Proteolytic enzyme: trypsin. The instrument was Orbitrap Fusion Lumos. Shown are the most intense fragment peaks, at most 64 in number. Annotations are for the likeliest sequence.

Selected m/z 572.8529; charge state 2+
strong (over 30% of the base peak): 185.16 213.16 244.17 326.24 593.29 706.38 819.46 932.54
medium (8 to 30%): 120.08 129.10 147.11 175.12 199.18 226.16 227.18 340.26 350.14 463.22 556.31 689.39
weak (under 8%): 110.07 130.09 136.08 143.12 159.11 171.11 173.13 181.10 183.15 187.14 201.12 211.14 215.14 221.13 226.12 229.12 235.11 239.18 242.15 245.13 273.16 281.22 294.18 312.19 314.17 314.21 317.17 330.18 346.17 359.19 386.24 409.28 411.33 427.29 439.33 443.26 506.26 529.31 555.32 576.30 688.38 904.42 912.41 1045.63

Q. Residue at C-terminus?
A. K, that is, lysine.

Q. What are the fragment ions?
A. y1 147.11; y2 244.17; y3 359.19; y4 506.26; y5 593.29; y6 706.38; y7 819.46; y8 932.54; y9 1045.63; b2 213.16; b3 326.24; b4 439.33; y1-H2O 129.10; y1-NH3 130.09; y2-H2O 226.16; a2 185.16; a4 411.33; int. IS-CO 173.13; int. LL-CO 199.18; int. IS 201.12; int. LL 227.18; int. SF 235.11; int. LIS 314.21; int. LLL 340.26; int. SFD 350.14; int. LLIS 427.29; int. ISFD 463.22; Imm-F 120.08

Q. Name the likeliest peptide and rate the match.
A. VLLLISFDPK
Confidence: 99%

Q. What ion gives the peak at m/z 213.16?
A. The annotation at m/z 213.16 is b2, which stands for the first 2 residues (VL), charge 1+.

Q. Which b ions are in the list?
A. b2, b3 and b4.

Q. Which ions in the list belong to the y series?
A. y1, y2, y3, y4, y5, y6, y7, y8 and y9.

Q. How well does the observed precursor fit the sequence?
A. We calculate m/z 572.8524, so the error is +0.8 ppm.